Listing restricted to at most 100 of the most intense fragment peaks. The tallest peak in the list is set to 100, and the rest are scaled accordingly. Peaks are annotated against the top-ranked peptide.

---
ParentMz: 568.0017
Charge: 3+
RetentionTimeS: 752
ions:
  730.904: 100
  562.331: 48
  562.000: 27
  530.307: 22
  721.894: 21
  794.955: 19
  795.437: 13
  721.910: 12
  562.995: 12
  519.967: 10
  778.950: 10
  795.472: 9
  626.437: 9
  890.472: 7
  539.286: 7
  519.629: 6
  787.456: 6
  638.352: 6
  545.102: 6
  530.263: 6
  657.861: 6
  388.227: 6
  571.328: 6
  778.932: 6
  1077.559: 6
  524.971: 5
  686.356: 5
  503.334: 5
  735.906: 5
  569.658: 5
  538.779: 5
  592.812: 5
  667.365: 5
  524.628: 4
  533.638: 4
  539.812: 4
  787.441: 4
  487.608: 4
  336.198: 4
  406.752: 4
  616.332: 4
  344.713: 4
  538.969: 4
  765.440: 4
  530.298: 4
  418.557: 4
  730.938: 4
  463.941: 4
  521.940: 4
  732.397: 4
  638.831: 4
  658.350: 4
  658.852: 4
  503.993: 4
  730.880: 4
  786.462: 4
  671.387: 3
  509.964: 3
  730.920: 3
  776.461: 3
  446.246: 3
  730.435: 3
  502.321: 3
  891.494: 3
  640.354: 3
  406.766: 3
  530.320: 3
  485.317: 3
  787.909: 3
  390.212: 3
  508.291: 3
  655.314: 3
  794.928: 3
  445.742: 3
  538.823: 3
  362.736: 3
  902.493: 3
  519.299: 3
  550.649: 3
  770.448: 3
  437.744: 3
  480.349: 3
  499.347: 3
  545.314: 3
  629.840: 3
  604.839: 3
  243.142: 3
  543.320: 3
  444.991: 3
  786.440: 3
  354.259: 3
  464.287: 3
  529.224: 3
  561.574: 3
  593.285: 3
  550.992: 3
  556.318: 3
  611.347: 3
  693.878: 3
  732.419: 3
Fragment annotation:
344.713 y5²⁺
388.227 y6²⁺ +S
890.472 y7 +D
445.742 y7²⁺
538.779 y8²⁺ +W
638.352 y10²⁺ +AK
730.904 y12²⁺ +GK
487.608 y12³⁺
794.955 y13²⁺ +K
530.307 y13³⁺
626.437 b6
406.766 b7²⁺ +W
657.861 b11²⁺
721.894 b12²⁺ +K
485.317 y4-NH3
671.387 y5-NH3
336.198 y5-NH3²⁺
530.263 y8-NH3²⁺
629.840 y10-NH3²⁺
693.878 y11-NH3²⁺
786.440 y13-NH3²⁺
795.472 b7-NH3
562.000 parent-H2O³⁺
562.331 parent-NH3³⁺
446.246 y7²⁺ isotope
Top candidate: LKGKAKWDSWNKLK - confident, 99%
Molecular formula: C80H128N22O19; Precursor mass error: +6.3 ppm; Bond coverage: 9 of 13; Source protein: Acyl-CoA-binding protein (Dbi, P31786); Position in protein: 50-63; Precursor neutral mass: 1700.983 Da

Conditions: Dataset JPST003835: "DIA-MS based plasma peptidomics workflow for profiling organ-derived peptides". Sample organism: Mus musculus. Sample preparation did not include digestion with a protease. Measured on timsTOF HT.